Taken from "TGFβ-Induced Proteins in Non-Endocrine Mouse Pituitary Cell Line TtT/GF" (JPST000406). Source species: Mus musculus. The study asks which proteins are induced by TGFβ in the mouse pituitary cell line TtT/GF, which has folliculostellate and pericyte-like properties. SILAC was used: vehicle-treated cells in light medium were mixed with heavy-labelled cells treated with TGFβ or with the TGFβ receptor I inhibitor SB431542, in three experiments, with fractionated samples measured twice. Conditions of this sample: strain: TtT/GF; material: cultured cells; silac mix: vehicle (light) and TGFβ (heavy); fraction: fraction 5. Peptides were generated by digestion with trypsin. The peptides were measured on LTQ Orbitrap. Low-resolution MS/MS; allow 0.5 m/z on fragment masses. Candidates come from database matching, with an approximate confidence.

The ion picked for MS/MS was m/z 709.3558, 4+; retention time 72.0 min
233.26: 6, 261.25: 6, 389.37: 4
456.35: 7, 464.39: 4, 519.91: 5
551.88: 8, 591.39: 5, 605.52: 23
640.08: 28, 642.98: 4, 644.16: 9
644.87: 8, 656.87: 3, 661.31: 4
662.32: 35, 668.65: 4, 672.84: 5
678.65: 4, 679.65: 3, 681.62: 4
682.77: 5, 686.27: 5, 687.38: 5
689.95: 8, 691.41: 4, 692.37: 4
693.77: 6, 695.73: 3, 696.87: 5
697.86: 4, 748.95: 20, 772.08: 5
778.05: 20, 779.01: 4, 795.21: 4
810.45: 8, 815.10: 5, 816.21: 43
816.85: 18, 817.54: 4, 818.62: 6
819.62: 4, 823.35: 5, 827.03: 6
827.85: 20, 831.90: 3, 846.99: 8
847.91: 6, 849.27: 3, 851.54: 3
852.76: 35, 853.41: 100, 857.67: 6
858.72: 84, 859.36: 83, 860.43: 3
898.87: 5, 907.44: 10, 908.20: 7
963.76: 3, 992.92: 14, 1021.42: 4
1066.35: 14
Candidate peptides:
  FIQDSIFGLC[Carbamidomethyl]PHM[Oxidation]TEDNK[Label:13C(6)]DLIQGK[Label:13C(6)] (0.98)
Mods: carbamidomethylation on C10, oxidation on M13, a heavy SILAC label on K18 and a heavy SILAC label on K24
Elemental formula: C111[13C]12H192N32O40S2
Bond coverage: 9 of 23
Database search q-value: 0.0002
Protein: Protein disulfide-isomerase A3 (Pdia3, P27773)
Residues: 235-258
Protein's organism: Mus musculus
Neutral mass: 2833.394 Da
Stretches of unproven order: F1-I2, G8-L9, H12-K24
Peak identities: 233.26 [a2]; 261.25 [b2]; 389.37 [b3]; 605.52 [y15^3+]; 640.08 [b11^2+]; 662.32 [y17^3+]; 748.95 [y19^3+]; 778.05 [y20^3+]; 816.21 [y21^3+]; 827.85 [y14^2+]; 851.54 [b7]; 858.72 [y22^3+]; 907.44 [y15^2+]; 992.92 [y17^2+]; 1021.42 [b9]; 1066.35 [y18^2+]